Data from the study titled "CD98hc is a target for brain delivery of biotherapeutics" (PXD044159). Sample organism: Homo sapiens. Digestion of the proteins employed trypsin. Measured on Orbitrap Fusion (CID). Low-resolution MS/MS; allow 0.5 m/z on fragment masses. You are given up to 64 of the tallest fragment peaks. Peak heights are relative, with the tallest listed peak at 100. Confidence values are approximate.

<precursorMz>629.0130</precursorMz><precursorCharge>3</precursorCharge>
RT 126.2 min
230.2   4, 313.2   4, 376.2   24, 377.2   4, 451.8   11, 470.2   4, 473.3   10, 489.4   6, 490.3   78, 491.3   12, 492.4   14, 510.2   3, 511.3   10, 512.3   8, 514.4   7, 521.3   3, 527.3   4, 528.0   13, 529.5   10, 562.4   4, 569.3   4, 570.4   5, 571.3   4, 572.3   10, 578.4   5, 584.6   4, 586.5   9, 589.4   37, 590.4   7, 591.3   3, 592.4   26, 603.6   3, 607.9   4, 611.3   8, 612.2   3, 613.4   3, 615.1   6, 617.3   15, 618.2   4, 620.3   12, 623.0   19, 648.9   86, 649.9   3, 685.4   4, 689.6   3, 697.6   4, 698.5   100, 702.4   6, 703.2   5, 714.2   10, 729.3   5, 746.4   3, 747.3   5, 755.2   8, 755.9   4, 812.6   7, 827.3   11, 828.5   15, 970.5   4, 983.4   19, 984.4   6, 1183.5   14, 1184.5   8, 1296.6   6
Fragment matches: 376.2 is y1; 490.3 is y2; 589.4 is y3; 702.4 is y4; 451.8 is y6^2+; 529.5 is y8^2+; 586.5 is y9^2+; 615.1 is b5; 714.2 is b6; 827.3 is b7; 983.4 is b9; 528.0 is b10^2+; 1183.5 is b11; 592.4 is b11^2+; 1296.6 is b12; 648.9 is b12^2+; 698.5 is b13^2+; 473.3 is y2-NH3; 572.3 is y3-NH3; 685.4 is y4-NH3; 746.4 is b14-H2O^2+; 492.4 is b9^2+ or y7-H2O^2+; 623.0 is parent-H2O^3+; 377.2 is y1 iso1; 491.3 is y2 iso1; 590.4 is y3 iso1; 984.4 is b9 iso1; 1184.5 is b11 iso1
Proposed peptide: NENQEVIGVAELVNK(tmt) 99%
Modified residues: a TMT 6/10/11-plex tag on K15
Monoisotopic mass: 1884.0155 Da
Share of listed intensity explained: 74%
Bonds covered: 9 of 14
Protein match: cGMP-dependent 3',5'-cyclic phosphodiesterase (PDE2A, O00408)
Residues: 509-523
Precursor neutral mass: 1884.017 Da